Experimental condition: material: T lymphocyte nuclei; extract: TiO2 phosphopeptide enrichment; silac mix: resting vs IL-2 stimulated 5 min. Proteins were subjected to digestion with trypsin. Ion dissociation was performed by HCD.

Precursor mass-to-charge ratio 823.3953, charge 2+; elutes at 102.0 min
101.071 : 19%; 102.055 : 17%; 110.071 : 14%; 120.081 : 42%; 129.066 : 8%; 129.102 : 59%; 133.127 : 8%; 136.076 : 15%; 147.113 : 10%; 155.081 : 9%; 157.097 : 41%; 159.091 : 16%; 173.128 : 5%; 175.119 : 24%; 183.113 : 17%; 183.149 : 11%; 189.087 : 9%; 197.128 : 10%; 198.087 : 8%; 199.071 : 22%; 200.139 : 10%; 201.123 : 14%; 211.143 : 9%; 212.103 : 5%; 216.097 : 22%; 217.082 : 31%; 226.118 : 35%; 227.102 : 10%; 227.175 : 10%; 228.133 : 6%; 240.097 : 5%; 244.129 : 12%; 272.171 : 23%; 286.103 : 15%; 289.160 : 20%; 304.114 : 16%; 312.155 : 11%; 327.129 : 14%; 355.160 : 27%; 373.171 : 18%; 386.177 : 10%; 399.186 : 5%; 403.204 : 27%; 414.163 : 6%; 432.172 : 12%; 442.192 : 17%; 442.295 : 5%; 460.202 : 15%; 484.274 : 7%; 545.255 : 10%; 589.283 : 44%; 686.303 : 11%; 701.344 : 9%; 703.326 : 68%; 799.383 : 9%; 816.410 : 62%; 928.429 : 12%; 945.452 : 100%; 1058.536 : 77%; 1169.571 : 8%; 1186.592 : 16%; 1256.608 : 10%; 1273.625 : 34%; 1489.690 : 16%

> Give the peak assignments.
175.119 → y1
289.160 → y2
403.204 → y3
589.283 → y4
703.326 → y5
816.410 → y6
945.452 → y7
1058.536 → y8
1186.592 → y9
1273.625 → y10
1489.690 → y12
157.097 → b1
244.129 → b2
373.171 → b3
460.202 → b4
701.344 → b6
386.177 → y3-17
686.303 → y5-17
799.383 → y6-17
928.429 → y7-17
1169.571 → y9-17
1256.608 → y10-17
226.118 → b2-18
355.160 → b3-18
442.192 → b4-18
129.102 → a1
189.087 → internal-SE-28
198.087 → internal-SQ-18
199.071 → internal-SE-18
200.139 → internal-LN-28
216.097 → internal-SQ
217.082 → internal-SE
228.133 → internal-LN
286.103 → internal-SES-18
304.114 → internal-SES
432.172 → internal-SESQ
484.274 → internal-QLEL
101.071 → Imm-Q
102.055 → Imm-E
159.091 → Imm-W

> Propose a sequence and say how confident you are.
#1 [Carbamyl]-LSESQLELNWNNR - 0.90